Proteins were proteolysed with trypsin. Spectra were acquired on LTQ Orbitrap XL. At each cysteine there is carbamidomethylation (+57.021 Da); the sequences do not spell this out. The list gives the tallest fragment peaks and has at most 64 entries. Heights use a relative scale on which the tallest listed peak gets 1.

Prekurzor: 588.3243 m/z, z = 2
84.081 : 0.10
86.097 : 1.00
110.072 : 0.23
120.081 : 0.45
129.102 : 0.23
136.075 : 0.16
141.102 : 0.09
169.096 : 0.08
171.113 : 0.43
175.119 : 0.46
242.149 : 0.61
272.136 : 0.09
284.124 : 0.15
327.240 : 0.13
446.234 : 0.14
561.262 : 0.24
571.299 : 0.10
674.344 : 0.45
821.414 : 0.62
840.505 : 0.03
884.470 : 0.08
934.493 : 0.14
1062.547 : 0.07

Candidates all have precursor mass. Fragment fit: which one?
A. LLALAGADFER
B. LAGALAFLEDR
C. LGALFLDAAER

C: LGALFLDAAER. In terms of matched b and y ions, the counts are 2 for A, 4 for B and 9 for C.

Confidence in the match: confident
Peak identities: 175.119 y_1 | 446.234 y_4 | 561.262 y_5 | 674.344 y_6 | 821.414 y_7 | 934.493 y_8 | 1062.547 y_10 | 171.113 b_2 | 242.149 b_3 | 86.097 L/I immonium | 120.081 F immonium